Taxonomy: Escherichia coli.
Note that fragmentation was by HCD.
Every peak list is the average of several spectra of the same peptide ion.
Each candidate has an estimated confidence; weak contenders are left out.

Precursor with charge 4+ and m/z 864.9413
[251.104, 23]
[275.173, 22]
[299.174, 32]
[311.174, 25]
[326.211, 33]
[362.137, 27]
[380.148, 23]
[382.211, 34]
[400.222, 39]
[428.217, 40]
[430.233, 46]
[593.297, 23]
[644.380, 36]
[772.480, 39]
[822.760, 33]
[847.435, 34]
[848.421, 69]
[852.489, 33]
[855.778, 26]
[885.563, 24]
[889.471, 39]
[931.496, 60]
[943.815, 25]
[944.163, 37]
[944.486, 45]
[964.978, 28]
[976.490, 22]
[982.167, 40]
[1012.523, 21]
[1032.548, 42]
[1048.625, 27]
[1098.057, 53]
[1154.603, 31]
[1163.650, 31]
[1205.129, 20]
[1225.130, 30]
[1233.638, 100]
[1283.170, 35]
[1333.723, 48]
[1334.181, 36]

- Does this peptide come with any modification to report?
  No reportable modification.

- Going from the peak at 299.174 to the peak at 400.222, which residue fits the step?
  The spacing of 101.048 matches threonine (T), whose residue mass is 101.048.

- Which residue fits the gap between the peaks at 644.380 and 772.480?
  The match is lysine (K): gap 128.100, residue mass 128.095.

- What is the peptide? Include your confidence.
  ALNTLDYTVGTLGNHEFNYGLDYLKNALAGAK
Certainty: 0.99
Runners-up: -

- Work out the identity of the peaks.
  y23++: 1233.638
y20++: 1098.057
y26+++ 2nd isotope: 944.486
y27+++: 982.167
y8: 772.480
y25+++: 889.471
b4: 400.222
y26+++ isotope: 944.163
y7: 644.380
y24++: 1283.170
b4-H2O: 382.211
y23+++: 822.760
b3: 299.174
y21++: 1154.603
y11: 1163.650
y23-NH3++: 1225.130
y10: 1048.625
internal DYT-H2O: 362.137
y24+++: 855.778
y26+++: 943.815
y9: 885.563
internal DYT: 380.148
y3: 275.173
b26+++: 976.490
y18++: 1012.523
y22++: 1205.129

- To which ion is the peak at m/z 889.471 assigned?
  m/z 889.471 is due to y25+++, that is, the last 25 residues (TVGTLGNHEFNYGLDYLKNALAGAK), charge 3+.

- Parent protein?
  2',3'-cyclic-nucleotide 2'-phosphodiesterase/3'-nucleotidase (cpdB, P08331), residues 103 to 134.

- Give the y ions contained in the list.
  y3, y7, y8, y9, y10, y11, y18, y20, y21, y22, y23, y24, y25, y26 and y27.

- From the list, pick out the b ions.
  b3, b4 and b26.